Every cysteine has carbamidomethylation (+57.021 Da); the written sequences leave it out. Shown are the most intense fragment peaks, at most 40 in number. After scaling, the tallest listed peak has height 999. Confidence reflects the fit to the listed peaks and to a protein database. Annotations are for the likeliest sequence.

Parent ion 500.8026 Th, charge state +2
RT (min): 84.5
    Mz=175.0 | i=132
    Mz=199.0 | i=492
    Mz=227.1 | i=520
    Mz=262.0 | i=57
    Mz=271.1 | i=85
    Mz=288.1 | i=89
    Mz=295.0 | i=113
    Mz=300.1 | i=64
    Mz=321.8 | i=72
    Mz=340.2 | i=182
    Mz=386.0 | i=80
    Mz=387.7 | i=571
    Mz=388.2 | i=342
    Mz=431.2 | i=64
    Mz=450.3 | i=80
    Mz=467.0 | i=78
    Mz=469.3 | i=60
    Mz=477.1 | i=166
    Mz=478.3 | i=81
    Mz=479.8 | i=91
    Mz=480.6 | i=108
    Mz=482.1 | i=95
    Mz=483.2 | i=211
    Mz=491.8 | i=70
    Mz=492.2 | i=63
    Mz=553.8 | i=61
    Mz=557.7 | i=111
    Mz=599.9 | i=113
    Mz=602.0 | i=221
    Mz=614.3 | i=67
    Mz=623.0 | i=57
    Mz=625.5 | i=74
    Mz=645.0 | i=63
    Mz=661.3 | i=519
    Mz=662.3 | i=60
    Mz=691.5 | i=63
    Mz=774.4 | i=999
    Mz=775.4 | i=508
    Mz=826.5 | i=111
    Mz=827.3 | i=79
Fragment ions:
175.0  y1 +R
288.1  y2 +I
661.3  y5 +CNV
774.4  y6 +I
387.7  y6^2
227.1  b2 +LL
340.2  b3 +I
614.3  b5 +CN
826.5  b7 +VI
271.1  y2-NH3
199.0  a2
491.8  precursor-H2O^2
662.3  y5 isotope
775.4  y6 isotope
Rank 1: LLICNVIR (secure)
Modifications: only the fixed ones | Elemental formula: C44H81N13O11S | Precursor mass error: +0.7 ppm | Intensity explained: 62% | Cleavages seen: 5 of 7 | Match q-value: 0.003 | Protein: Bifunctional aldehyde-alcohol dehydrogenase AdhE (adhE, P0A9Q8) | Taxon: Escherichia coli

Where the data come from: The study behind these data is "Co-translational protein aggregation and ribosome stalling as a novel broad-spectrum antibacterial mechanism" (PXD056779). Derived from Escherichia coli. Sample details: material: cells. The proteins had been digested by trypsin. Acquisition instrument: LTQ Orbitrap Elite. Low-resolution MS/MS; allow 0.5 m/z on fragment masses.